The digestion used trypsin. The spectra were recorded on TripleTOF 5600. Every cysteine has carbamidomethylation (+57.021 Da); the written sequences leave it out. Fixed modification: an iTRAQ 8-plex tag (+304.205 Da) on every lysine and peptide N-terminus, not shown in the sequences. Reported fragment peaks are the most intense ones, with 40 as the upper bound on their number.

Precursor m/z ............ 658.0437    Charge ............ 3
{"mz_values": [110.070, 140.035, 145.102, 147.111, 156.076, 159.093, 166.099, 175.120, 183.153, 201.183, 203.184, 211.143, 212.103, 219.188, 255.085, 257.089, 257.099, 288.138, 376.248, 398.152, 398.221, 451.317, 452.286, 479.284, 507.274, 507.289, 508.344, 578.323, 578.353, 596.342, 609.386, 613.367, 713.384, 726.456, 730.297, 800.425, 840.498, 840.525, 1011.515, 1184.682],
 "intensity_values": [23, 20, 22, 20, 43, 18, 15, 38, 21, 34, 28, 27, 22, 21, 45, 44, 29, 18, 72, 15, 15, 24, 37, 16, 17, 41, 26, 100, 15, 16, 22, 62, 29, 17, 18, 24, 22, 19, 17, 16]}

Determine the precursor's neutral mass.
1971.109 Da, obtained as 3 × (m/z − 1.00728).

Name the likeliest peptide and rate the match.
AMAPLSSGINLPLLDR
Certainty: confident

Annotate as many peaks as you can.
175.120  y1
613.367  y5
726.456  y6
840.498  y7
1184.682  y11
376.248  b1
507.289  b2
578.323  b3
596.342  y5-NH3

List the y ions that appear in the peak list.
y1, y5, y6, y7 and y11.

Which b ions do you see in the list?
b1, b2 and b3.

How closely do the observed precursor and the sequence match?
The theoretical value, m/z 658.0449, yields a relative error of -1.9 ppm.